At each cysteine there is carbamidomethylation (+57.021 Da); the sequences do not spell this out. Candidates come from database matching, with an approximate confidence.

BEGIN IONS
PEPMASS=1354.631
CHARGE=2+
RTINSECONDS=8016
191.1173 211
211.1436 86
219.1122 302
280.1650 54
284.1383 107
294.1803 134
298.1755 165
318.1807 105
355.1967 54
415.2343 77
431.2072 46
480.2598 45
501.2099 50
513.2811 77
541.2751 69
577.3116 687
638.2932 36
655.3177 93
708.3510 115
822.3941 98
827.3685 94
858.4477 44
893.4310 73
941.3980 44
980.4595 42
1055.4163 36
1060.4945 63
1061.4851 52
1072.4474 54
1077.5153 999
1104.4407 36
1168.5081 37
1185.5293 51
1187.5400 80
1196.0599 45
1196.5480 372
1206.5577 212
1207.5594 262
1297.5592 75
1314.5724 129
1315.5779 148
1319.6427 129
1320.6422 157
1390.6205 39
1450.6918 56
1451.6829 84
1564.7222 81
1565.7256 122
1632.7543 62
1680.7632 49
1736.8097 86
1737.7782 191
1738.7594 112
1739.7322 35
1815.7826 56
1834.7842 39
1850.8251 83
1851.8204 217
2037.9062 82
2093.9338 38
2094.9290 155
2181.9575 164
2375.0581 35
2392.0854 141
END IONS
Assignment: AFVPISGWNGDNMLEPSANMPWFK (0.99)
Mods: none; Calculated monoisotopic mass: 2707.2563 Da; Intensity explained: 64%; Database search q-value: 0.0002; Observed mass: 2707.247 Da; Termini: one end was not made by the enzyme
Explained peaks:
* 191.1173 = a2
* 211.1436 = int. PI
* 219.1122 = b2
* 280.1650 = int. PIS-H2O
* 284.1383 = int. PW
* 294.1803 = y2
* 298.1755 = int. PIS
* 318.1807 = b3
* 355.1967 = int. PISG
* 415.2343 = b4
* 431.2072 = int. PWF
* 480.2598 = y3
* 501.2099 = int. PSANM
* 541.2751 = int. PISGW
* 577.3116 = y4
* 655.3177 = int. PISGWN
* 708.3510 = y5
* 822.3941 = y6
* 858.4477 = b8
* 893.4310 = y7
* 980.4595 = y8
* 1060.4945 = y9-NH3
* 1077.5153 = y9
* 1187.5400 = y21-NH3(2+)
* 1206.5577 = y10
* 1207.5594 = y10+i
* 1319.6427 = y11
* 1320.6422 = y11+i
* 1450.6918 = y12
* 1451.6829 = y12+i
* 1564.7222 = y13
* 1565.7256 = y13+i
* 1850.8251 = y16

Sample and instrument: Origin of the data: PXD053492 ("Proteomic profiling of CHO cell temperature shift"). Origin (species): Cricetulus griseus. Digest: trypsin. Peptides were fragmented with HCD and the spectra were recorded on Orbitrap Eclipse.